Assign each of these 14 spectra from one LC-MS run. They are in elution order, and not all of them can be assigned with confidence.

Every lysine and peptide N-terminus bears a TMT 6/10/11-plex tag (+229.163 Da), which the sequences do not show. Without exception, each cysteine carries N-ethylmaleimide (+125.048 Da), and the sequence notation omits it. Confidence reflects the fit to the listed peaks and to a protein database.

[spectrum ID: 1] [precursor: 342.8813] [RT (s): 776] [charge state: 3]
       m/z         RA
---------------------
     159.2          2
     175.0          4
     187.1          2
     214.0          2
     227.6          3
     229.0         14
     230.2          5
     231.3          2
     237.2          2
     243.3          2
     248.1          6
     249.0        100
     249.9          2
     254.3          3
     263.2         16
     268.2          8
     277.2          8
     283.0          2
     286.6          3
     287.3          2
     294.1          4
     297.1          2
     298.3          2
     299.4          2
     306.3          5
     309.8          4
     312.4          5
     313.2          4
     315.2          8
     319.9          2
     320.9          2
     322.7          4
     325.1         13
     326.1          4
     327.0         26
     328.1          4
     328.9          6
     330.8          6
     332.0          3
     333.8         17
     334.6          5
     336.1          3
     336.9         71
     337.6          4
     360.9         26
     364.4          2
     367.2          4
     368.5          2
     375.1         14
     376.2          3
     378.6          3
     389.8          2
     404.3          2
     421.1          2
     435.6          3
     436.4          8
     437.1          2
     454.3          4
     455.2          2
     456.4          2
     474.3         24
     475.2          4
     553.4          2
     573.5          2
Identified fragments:
| m/z | ion |
|---|---|
| 175.0 | y1 |
| 375.1 | y3 |
| 474.3 | y4 |
| 367.2 | b1 |
| 454.3 | b2 |
| 553.4 | b3 |
| 277.2 | b3++ |
| 327.0 | b4++ |
| 336.9 | precursor-H2O+++ |
| 376.2 | y3 isotope |
| 475.2 | y4 isotope |
ID: HSVVSIR (90%)
Molecular formula: C42[13C]4H80N13[15N]O12
Mass error: +3.5 ppm

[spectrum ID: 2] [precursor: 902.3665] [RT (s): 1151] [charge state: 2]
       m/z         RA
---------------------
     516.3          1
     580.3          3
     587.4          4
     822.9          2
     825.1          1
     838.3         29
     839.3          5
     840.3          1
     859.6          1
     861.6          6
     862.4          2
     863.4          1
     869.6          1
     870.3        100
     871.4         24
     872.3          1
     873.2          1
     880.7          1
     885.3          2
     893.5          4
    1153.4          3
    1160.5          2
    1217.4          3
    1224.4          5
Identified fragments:
| m/z | ion |
|---|---|
| 580.3 | y4 |
| 1217.4 | y8 |
| 587.4 | b4 |
| 1224.4 | b8 |
| 893.5 | precursor-H2O++ |
ID: GANDFM(+15.99)CDEM(+15.99)ER (60%)

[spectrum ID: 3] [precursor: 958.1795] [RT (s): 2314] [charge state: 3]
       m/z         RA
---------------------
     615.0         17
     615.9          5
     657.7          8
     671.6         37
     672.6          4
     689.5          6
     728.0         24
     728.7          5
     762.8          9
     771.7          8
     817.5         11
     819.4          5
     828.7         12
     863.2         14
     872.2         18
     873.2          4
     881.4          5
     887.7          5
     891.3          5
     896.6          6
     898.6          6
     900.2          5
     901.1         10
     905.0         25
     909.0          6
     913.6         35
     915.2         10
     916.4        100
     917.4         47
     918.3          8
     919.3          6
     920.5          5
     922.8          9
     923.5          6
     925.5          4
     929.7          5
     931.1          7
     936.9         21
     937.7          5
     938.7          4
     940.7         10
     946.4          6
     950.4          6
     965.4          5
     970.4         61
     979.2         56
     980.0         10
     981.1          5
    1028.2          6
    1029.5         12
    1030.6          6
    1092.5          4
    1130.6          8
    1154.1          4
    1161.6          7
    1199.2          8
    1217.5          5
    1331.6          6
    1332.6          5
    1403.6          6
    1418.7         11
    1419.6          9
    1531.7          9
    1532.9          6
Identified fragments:
| m/z | ion |
|---|---|
| 819.4 | y8 |
| 916.4 | y9 |
| 1029.5 | y10 |
| 1130.6 | y11 |
| 1217.5 | y12 |
| 1331.6 | y13 |
| 1418.7 | y14 |
| 1531.7 | y15 |
| 817.5 | b5 |
| 615.0 | b10++ |
| 671.6 | b11++ |
| 728.0 | b12++ |
| 771.7 | b13++ |
| 828.7 | b14++ |
| 872.2 | b15++ |
| 922.8 | b16++ |
| 979.2 | b17++ |
| 863.2 | b15-H2O++ |
| 913.6 | b16-H2O++ |
| 917.4 | y9 isotope |
| 1030.6 | y10 isotope |
| 1332.6 | y13 isotope |
| 1419.6 | y14 isotope |
| 1532.9 | y15 isotope |
ID: THVHIGEGPAIISNSTIPENVTSGGR (90%)
Molecular formula: C120[13C]4H203N36[15N]O41
Mass error: +4.3 ppm

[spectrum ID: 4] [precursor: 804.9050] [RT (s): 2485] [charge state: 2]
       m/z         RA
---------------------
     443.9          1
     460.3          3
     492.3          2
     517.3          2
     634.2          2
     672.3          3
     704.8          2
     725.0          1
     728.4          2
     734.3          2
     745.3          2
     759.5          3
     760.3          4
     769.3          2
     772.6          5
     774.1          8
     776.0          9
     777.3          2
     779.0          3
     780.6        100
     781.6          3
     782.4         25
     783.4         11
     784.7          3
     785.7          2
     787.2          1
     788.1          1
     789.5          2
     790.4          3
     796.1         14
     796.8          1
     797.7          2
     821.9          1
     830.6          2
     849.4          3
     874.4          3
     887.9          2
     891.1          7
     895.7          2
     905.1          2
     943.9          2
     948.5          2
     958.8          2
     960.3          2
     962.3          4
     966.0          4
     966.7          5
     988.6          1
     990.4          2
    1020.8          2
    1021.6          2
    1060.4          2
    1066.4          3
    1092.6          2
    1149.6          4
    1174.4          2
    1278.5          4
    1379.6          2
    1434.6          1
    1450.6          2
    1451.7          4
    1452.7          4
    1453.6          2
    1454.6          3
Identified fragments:
| m/z | ion |
|---|---|
| 492.3 | y4 |
| 849.4 | y7 |
| 1092.6 | y9 |
| 1149.6 | y10 |
| 1278.5 | y11 |
| 460.3 | b2 |
| 760.3 | b5 |
| 874.4 | b6 |
| 1060.4 | b7 |
| 1434.6 | b11 |
| 796.1 | precursor-H2O++ |
ID: TEGNENWGGFLR (90%)
Molecular formula: C68[13C]4H106N19[15N]O22
Mass error: +3.7 ppm

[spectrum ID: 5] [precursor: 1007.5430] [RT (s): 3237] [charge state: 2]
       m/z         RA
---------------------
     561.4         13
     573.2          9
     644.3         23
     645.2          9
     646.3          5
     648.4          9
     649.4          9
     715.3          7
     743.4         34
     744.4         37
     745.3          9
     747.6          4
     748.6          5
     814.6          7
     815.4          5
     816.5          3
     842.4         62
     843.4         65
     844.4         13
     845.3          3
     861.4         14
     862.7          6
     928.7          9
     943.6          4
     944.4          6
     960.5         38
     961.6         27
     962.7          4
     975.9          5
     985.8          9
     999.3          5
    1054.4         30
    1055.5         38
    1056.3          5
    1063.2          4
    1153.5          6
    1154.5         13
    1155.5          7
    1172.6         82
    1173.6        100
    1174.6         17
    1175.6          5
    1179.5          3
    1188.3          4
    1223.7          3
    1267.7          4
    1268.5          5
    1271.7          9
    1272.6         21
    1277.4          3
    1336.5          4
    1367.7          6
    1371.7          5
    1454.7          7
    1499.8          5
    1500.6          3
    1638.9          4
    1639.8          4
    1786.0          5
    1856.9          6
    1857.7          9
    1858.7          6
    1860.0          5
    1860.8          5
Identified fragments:
| m/z | ion |
|---|---|
| 561.4 | y3 |
| 648.4 | y4 |
| 747.6 | y5 |
| 861.4 | y6 |
| 960.5 | y7 |
| 1172.6 | y9 |
| 1271.7 | y10 |
| 1499.8 | y12 |
| 644.3 | b3 |
| 743.4 | b4 |
| 842.4 | b5 |
| 1054.4 | b7 |
| 1153.5 | b8 |
| 1267.7 | b9 |
| 1638.9 | b13 |
| 843.4 | y6-H2O |
| 943.6 | y7-NH3 |
| 1154.5 | y9-H2O |
| 715.3 | a4 |
| 645.2 | b3 isotope |
| 844.4 | y6-H2O isotope |
| 961.6 | y7 isotope |
| 1500.6 | y12 isotope |
| 1639.8 | b13 isotope |
ID: GCEVVPDVNVSGQK (99%)
Molecular formula: C81[13C]8H146N20[15N]2O28S
Mass error: +5.3 ppm

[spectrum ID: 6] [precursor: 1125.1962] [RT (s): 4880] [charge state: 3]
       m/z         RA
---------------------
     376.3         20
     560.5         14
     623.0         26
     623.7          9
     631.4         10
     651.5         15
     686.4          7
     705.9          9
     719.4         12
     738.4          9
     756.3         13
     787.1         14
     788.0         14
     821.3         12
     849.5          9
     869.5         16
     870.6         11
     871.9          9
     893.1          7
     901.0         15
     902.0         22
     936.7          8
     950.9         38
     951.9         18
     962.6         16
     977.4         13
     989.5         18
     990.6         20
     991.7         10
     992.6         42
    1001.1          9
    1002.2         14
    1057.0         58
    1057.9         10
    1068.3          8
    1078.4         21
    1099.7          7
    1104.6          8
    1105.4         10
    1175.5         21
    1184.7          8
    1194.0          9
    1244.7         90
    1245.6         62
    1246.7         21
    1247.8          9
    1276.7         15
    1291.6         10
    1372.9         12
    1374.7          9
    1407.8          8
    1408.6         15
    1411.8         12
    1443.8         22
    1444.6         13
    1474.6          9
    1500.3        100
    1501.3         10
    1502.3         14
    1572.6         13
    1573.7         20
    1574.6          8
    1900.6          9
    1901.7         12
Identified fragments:
| m/z | ion |
|---|---|
| 376.3 | y1 |
| 560.5 | y3 |
| 631.4 | y4 |
| 989.5 | y8 |
| 1244.7 | y11 |
| 623.0 | y11++ |
| 1474.6 | y13 |
| 738.4 | y13++ |
| 1573.7 | y14 |
| 719.4 | b4 |
| 1572.6 | b10 |
| 950.9 | b12++ |
| 1001.1 | b13++ |
| 1407.8 | b22++ |
| 1245.6 | y11 isotope |
| 1574.6 | y14 isotope |
ID: MTEQPM(+15.99)M(+15.99)CAYCVTEPSAGSDVAAIK (70%); else M(+15.99)TEQPM(+15.99)MCAYCVTEPSAGSDVAAIK (10%); else M(+15.99)TEQPMM(+15.99)CAYCVTEPSAGSDVAAIK (10%)
Same sequence; the site is what is uncertain.

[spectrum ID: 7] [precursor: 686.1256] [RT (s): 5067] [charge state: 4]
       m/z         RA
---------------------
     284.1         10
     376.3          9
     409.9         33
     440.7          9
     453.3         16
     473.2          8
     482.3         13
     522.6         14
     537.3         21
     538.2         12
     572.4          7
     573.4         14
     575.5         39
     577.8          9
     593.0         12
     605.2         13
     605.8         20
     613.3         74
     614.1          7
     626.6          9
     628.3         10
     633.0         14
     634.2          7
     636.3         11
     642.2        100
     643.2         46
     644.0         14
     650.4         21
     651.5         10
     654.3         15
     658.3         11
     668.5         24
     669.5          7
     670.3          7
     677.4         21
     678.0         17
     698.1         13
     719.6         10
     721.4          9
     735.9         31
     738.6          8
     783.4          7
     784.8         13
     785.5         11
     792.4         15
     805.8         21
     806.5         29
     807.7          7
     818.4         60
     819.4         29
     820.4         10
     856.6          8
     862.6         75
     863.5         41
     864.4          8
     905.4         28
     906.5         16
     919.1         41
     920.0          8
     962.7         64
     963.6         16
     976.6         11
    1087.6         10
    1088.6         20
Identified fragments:
| m/z | ion |
|---|---|
| 537.3 | y4 |
| 650.4 | y5 |
| 721.4 | y6 |
| 818.4 | y7 |
| 409.9 | y7++ |
| 905.4 | y8 |
| 453.3 | y8++ |
| 593.0 | b7++ |
| 862.6 | b11++ |
| 919.1 | b12++ |
| 962.7 | b13++ |
| 651.5 | y5 isotope |
| 819.4 | y7 isotope |
| 906.5 | y8 isotope |
ID: KENAPGETPCLLSPALFQSR (90%)
Molecular formula: C116[13C]8H199N29[15N]2O36S
Mass error: +4.0 ppm

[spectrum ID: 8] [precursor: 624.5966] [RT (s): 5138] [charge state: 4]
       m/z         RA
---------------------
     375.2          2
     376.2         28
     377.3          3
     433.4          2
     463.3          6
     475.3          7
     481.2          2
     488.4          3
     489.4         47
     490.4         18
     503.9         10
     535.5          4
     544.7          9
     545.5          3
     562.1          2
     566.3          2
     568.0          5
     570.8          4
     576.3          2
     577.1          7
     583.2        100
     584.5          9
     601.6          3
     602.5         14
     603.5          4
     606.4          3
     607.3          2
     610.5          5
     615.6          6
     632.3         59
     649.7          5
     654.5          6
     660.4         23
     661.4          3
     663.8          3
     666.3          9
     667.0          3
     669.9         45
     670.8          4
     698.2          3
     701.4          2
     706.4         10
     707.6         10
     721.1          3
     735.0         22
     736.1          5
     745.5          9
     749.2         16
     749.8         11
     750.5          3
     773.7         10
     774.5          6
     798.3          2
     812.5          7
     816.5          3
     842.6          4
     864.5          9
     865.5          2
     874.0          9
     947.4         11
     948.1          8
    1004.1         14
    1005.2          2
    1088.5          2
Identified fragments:
| m/z | ion |
|---|---|
| 376.2 | y1 |
| 489.4 | y2 |
| 602.5 | y3 |
| 864.5 | y5 |
| 745.5 | y10++ |
| 773.7 | y11++ |
| 842.6 | y12++ |
| 812.5 | b5 |
| 475.3 | b6++ |
| 503.9 | b7++ |
| 666.3 | b10++ |
| 735.0 | b11++ |
| 816.5 | b12++ |
| 544.7 | b12+++ |
| 874.0 | b13++ |
| 632.3 | b14+++ |
| 1004.1 | b15++ |
| 669.9 | b15+++ |
| 583.2 | b13+++ or y7++ |
| 584.5 | b4 or y3-H2O |
| 947.4 | b14++ or y13-H2O++ |
| 377.3 | y1 isotope |
| 490.4 | y2 isotope |
| 603.5 | y3 isotope |
| 865.5 | y5 isotope |
ID: ALAVCHGPLDHYDFLIK (99%)
Molecular formula: C111[13C]8H181N25[15N]2O29S
Mass error: +5.0 ppm

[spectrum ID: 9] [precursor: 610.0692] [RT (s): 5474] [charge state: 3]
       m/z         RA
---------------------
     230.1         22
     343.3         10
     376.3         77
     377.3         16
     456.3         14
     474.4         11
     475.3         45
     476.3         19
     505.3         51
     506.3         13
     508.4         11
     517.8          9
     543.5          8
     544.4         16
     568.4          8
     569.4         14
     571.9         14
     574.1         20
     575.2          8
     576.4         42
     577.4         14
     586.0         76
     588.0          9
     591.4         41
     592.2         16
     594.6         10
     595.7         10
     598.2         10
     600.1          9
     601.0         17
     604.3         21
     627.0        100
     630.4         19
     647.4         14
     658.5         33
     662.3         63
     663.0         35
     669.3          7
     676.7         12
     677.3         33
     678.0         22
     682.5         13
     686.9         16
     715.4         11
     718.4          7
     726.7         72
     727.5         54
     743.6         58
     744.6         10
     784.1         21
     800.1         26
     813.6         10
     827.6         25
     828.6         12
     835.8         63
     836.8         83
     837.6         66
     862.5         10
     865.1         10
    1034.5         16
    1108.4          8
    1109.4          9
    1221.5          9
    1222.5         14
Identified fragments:
| m/z | ion |
|---|---|
| 474.4 | y4 |
| 658.5 | y6 |
| 508.4 | y7++ |
| 574.1 | y8++ |
| 630.4 | y9++ |
| 686.9 | y10++ |
| 743.6 | y11++ |
| 343.3 | b1 |
| 456.3 | b2 |
| 569.4 | b3 |
| 682.5 | b4 |
| 813.6 | b5 |
| 586.0 | b6++ |
| 784.1 | b10++ |
| 827.6 | b11++ |
| 543.5 | y5-H2O |
| 544.4 | y5-NH3 |
| 718.4 | b9-H2O++ |
| 678.0 | b8++ or y10-H2O++ |
| 604.3 | precursor-H2O+++ |
ID: ILLLMKPSVLSR (99%)
Molecular formula: C79[13C]8H156N18[15N]2O19S
Mass error: +3.9 ppm

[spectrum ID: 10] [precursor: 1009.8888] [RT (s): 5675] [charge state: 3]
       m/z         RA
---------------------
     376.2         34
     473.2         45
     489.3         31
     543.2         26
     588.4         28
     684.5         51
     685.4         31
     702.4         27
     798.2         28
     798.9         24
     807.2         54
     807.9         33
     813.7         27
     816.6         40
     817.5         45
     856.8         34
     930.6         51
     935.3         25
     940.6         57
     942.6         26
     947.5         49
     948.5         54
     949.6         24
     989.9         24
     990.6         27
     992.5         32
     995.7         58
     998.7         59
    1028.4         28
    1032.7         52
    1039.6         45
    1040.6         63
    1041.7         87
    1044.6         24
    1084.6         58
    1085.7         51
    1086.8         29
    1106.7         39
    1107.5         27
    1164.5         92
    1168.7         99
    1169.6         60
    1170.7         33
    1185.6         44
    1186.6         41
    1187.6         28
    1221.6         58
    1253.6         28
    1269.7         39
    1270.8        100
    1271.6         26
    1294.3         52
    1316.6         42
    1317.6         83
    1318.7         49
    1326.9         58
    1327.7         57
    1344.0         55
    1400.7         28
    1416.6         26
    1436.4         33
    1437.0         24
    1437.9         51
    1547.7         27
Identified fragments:
| m/z | ion |
|---|---|
| 376.2 | y1 |
| 489.3 | y2 |
| 588.4 | y3 |
| 702.4 | y4 |
| 816.6 | y5 |
| 947.5 | y6 |
| 1084.6 | y7 |
| 1185.6 | y8 |
| 1316.6 | y9 |
| 930.6 | y14++ |
| 1044.6 | y16++ |
| 684.5 | b4 |
| 940.6 | b6 |
| 1039.6 | b7 |
| 1168.7 | b8 |
| 1269.7 | b9 |
| 807.2 | b12++ |
| 856.8 | b13++ |
| 1106.7 | b17++ |
| 1326.9 | b21++ |
| 798.2 | b12-H2O++ |
| 1169.6 | b8 isotope |
ID: LVLEQQVETTNQVMTHMNNVLK (99%)
Molecular formula: C125[13C]8H225N33[15N]2O40S2
Mass error: +4.9 ppm

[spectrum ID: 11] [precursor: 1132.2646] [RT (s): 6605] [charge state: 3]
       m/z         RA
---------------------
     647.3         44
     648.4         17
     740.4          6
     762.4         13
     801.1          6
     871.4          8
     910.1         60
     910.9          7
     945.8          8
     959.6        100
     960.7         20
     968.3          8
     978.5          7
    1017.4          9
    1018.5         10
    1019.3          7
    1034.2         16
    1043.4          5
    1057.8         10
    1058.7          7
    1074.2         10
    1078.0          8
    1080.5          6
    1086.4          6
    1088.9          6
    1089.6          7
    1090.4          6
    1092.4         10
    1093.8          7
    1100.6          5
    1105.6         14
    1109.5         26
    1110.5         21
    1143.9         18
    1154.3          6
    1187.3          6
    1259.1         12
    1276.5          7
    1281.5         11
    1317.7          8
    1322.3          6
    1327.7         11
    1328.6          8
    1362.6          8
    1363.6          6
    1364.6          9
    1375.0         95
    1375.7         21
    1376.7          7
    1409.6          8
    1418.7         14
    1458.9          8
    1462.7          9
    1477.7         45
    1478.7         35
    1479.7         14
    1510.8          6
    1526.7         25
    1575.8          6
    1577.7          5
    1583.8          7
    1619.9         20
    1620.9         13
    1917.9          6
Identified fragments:
| m/z | ion |
|---|---|
| 647.3 | y4 |
| 762.4 | y5 |
| 1109.5 | y8 |
| 1281.5 | y10 |
| 1017.4 | y15++ |
| 1526.7 | y24++ |
| 740.4 | b4 |
| 871.4 | b5 |
| 1018.5 | b6 |
| 1089.6 | b7 |
| 910.1 | b12++ |
| 1917.9 | b13 |
| 959.6 | b13++ |
| 1057.8 | b15++ |
| 1143.9 | b17++ |
| 1187.3 | b18++ |
| 1317.7 | b20++ |
| 1375.0 | b21++ |
| 1418.7 | b22++ |
| 1092.4 | y8-NH3 |
| 1409.6 | b22-NH3++ or b22-H2O++ |
| 1477.7 | y12 or y23++ |
| 648.4 | y4 isotope |
| 1019.3 | b6 isotope |
| 1090.4 | b7 isotope |
| 1110.5 | y8 isotope |
ID: NPCAMFASGEVKVPVGDSFLDSPSK (99%)
Molecular formula: C143[13C]12H243N32[15N]3O45S2
Mass error: +4.8 ppm

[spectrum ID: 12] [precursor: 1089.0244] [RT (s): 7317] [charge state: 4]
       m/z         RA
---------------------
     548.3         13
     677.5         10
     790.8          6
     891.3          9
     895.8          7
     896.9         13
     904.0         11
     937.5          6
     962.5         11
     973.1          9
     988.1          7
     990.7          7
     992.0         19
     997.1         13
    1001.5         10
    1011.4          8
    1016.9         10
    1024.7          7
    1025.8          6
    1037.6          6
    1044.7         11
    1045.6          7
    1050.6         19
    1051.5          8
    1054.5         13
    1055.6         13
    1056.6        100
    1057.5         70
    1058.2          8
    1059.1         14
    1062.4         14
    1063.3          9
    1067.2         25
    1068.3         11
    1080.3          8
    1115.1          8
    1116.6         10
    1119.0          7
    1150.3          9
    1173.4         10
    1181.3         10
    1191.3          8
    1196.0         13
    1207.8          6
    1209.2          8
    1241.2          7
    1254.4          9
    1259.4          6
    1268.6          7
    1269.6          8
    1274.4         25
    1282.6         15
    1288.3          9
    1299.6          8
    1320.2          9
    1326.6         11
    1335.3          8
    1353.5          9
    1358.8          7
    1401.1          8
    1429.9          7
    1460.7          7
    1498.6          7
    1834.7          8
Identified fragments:
| m/z | ion |
|---|---|
| 548.3 | y3 |
| 677.5 | y4 |
| 891.3 | y6 |
| 990.7 | y7 |
| 904.0 | y15++ |
| 997.1 | y16++ |
| 1054.5 | y17++ |
| 1196.0 | y20++ |
| 1282.6 | y22++ |
| 1067.2 | b17++ |
| 1181.3 | b19++ |
| 1274.4 | b20++ |
ID: QAIDDDCNQTGQM(+15.99)TAGLLDWPQGTFASQVTLEGDK (90%)
Molecular formula: C180[13C]8H292N46[15N]2O66S2
Mass error: +1.5 ppm

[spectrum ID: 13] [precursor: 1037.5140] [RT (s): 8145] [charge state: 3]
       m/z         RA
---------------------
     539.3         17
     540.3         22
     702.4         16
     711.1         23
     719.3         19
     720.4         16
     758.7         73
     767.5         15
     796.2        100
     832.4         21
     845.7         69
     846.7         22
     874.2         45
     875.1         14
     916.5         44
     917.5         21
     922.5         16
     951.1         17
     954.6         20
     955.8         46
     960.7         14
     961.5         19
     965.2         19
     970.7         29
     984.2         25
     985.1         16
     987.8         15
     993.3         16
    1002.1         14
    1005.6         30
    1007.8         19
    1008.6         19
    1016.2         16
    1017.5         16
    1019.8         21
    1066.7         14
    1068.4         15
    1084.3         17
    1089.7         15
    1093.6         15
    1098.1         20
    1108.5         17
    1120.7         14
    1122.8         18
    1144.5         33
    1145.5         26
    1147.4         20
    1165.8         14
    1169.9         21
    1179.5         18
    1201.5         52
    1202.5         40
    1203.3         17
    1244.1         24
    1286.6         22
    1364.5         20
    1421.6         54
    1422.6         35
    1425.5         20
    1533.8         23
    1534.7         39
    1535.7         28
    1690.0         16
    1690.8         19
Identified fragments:
| m/z | ion |
|---|---|
| 916.5 | y8 |
| 1144.5 | y9 |
| 1201.5 | y10 |
| 1364.5 | y11 |
| 1421.6 | y12 |
| 1690.8 | y15 |
| 719.3 | b4 |
| 832.4 | b5 |
| 961.5 | b6 |
| 1533.8 | b11 |
| 796.2 | b12++ |
| 1690.0 | b13 |
| 874.2 | b14++ |
| 955.8 | b15++ |
| 984.2 | b16++ |
| 1098.1 | b17++ |
| 1066.7 | y19-H2O++ |
| 1244.1 | y22-H2O++ |
| 702.4 | y12-H2O++ or b4-NH3 |
| 845.7 | b13++ or y15++ |
| 917.5 | y8 isotope |
| 1145.5 | y9 isotope |
| 1202.5 | y10 isotope |
| 1422.6 | y12 isotope |
ID: DFNLLEQTETLGVGYGCPEDSLISR (99%)
Molecular formula: C133[13C]4H213N32[15N]O47S
Mass error: +2.7 ppm

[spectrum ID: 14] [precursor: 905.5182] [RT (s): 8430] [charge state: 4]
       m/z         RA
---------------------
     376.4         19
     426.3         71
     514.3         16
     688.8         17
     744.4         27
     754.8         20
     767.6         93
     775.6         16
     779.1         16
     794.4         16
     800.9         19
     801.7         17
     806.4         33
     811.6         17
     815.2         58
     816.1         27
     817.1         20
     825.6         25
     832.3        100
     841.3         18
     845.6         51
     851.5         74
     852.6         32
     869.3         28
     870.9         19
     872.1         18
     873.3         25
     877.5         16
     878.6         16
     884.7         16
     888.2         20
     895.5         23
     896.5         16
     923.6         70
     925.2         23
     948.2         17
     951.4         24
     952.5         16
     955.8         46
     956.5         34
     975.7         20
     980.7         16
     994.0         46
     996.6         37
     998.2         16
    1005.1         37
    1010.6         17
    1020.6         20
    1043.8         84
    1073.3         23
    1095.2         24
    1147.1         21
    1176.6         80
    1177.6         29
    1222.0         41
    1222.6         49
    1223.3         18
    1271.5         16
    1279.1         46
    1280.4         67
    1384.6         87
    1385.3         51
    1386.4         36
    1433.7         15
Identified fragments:
| m/z | ion |
|---|---|
| 376.4 | y1 |
| 851.5 | y6 |
| 426.3 | y6++ |
| 1176.6 | y9 |
| 767.6 | y10++ |
| 845.6 | y12++ |
| 1010.6 | y15++ |
| 1095.2 | y17++ |
| 800.9 | b14++ |
| 994.0 | b18++ |
| 1043.8 | b19++ |
| 1222.6 | b20++ |
| 1384.6 | b23++ |
| 1433.7 | b24++ |
| 956.5 | b17-H2O++ |
| 852.6 | y6 isotope |
| 1177.6 | y9 isotope |
ID: MQAAATLTEVANGIESLGVKPDLPPPPSK (90%)
Molecular formula: C153[13C]12H275N36[15N]3O48S
Mass error: +3.5 ppm

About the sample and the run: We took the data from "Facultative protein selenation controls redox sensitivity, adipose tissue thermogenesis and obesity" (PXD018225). Sampled organism(s): Mus musculus. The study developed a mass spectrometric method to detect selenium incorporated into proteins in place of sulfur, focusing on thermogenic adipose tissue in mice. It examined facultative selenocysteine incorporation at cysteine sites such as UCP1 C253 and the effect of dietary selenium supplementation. Peptides were generated by digestion with trypsin. Spectra from LTQ Orbitrap Velos, fragmentation method CID. Fragments were measured at unit resolution, so match them within 0.5 m/z.